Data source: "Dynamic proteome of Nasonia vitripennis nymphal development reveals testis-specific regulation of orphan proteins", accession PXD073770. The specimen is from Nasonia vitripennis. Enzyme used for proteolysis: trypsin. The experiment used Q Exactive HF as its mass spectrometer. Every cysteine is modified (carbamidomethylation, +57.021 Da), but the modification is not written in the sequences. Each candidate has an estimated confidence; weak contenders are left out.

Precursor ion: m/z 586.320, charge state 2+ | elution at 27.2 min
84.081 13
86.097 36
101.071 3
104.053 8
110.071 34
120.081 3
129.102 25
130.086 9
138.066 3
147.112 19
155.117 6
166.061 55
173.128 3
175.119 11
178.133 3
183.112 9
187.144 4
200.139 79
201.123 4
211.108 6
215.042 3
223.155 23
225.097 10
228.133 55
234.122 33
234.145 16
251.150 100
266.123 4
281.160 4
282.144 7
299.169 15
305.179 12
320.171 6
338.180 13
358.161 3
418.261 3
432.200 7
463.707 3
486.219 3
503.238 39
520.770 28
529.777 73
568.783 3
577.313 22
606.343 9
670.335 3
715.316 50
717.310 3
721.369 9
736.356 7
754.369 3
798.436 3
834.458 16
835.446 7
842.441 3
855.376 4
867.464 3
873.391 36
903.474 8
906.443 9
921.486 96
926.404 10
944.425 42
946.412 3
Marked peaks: K-NH3 immonium = 84.081, L/I immonium = 86.097, H immonium = 110.071, y1-H2O = 129.102, y1-NH3 = 130.086, y1 = 147.112, int SL-CO = 173.128, int SL-H2O = 183.112, int SL = 201.123, a2 = 223.155, int HS = 225.097, y2 = 234.145, b2 = 251.150, y3 = 305.179, b3-H2O = 320.171, b3 = 338.180, y4 = 418.261, y10-H2O^2+ = 520.770, y10^2+ = 529.777, precursor-H2O^2+ = 577.313, y6 = 606.343, y7 = 721.369, b7-H2O = 736.356, b7 = 754.369, y8 = 834.458, b8 = 867.464, y9-H2O = 903.474, y9 = 921.486
Proposed sequence: IHSLDSTLASK [secure, 99%]
Mods: none
Chemical formula: C50H86N14O18
Monoisotopic mass: 1170.6245 Da
Intensity explained: 53%
Bond coverage: 9 of 10
Protein's organism: Nasonia vitripennis
Observed mass: 1170.625 Da
Probable second peptide in the scan: NLAGTPDAPCR [z=2] - y1 = 175.119, b2 = 228.133, b3 = 299.169, y3 = 432.200, y4 = 503.238, y6 = 715.316, y9 = 944.425